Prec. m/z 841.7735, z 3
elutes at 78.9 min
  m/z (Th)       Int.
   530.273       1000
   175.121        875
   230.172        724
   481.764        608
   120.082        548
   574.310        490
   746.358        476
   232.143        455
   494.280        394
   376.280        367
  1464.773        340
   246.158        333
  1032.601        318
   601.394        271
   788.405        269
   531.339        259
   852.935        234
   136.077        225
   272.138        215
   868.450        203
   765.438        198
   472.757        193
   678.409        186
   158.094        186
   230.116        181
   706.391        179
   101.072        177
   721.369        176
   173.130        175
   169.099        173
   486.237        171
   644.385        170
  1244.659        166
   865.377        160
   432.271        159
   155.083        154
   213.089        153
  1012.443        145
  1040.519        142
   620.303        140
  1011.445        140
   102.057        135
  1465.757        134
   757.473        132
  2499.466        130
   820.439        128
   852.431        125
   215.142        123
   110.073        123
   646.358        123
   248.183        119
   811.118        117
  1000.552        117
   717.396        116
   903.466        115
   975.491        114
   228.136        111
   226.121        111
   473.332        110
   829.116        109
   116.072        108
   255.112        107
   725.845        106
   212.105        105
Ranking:
1) [TMT6plex]-GATDVDRN[Deamidated]GYPDLVVGAFGVDR, probability 90%
Chemical formula: C107[13C]4H172N29[15N]O37
Precursor mass error: +15.1 ppm
Backbone bonds with an ion: 9 of 21
From protein: Integrin alpha-V (Itgav, P43406)
Neutral mass: 2522.299 Da
Fragment assignments: y1 (175.12) | y7 (721.37) | y8 (820.44) | y10 (1032.60) | y12 (1244.66) | y14 (1464.77) | y16^2+ (868.45) | y18^2+ (975.49) | b4 (574.31) | b6 (788.41) | b7^2+ (472.76) | b8^2+ (530.27) | b12^2+ (746.36) | b14^2+ (852.43) | y1-17 (158.09) | y2-18 (272.14) | int PD (213.09) | int VGA (228.14) | int DVDR (486.24) | imm(F) (120.08) | imm(Y) (136.08) | intact tag (230.17) | b14^2+ iso1 (852.94)

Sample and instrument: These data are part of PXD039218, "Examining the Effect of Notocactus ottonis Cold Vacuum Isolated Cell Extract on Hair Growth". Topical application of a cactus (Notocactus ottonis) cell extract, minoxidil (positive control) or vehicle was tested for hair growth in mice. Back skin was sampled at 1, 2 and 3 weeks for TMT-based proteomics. Conditions of this sample: organism: Mus musculus; material: skin; treatment: vehicle (propylene glycol, ethanol, water); time: 1 week; fraction: 4. The digestion used trypsin. Fragment spectra were generated by HCD and measured on Q Exactive.